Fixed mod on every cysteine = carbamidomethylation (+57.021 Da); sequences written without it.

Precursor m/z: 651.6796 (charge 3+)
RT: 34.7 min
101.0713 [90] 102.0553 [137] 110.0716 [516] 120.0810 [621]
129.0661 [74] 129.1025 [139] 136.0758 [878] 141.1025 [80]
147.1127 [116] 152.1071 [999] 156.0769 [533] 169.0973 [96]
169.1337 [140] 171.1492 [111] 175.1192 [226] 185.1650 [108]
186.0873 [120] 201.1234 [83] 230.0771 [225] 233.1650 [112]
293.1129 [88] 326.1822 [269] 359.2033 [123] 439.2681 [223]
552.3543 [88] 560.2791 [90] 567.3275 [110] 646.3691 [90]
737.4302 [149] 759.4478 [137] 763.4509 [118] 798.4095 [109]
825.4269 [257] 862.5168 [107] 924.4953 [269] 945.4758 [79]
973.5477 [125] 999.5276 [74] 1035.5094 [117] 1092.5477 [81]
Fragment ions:
mz,ion
156.08,y1
326.18,y3
439.27,y4
552.35,y5
737.43,y7
825.43,b8
924.50,b9
233.17,a2
129.07,int GA
186.09,int GQ
293.11,int YE
101.07,Q immonium
102.06,E immonium
110.07,H immonium
120.08,F immonium
136.08,Y immonium
Ranking:
1) LFLGHGAEVYEGQIIGIH (prob. 90%)
Calculated monoisotopic mass: 1952.0156 Da
Precursor error: +0.7 ppm
Intensity explained: 55%
Cleavages seen: 7 of 17
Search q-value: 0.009
From protein: Large ribosomal subunit assembly factor BipA (bipA, P0A3B3)
Position in protein: 510-527
Observed mass: 1952.017 Da

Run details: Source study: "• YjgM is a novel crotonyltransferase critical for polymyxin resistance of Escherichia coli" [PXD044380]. The sample comes from Escherichia coli. Recorded for this sample: material: whole-cell protein; genotype: wild type; extract: crotonyl-lysine peptide enrichment. The digesting enzyme was trypsin. Instrument: Q Exactive (fragmentation by HCD).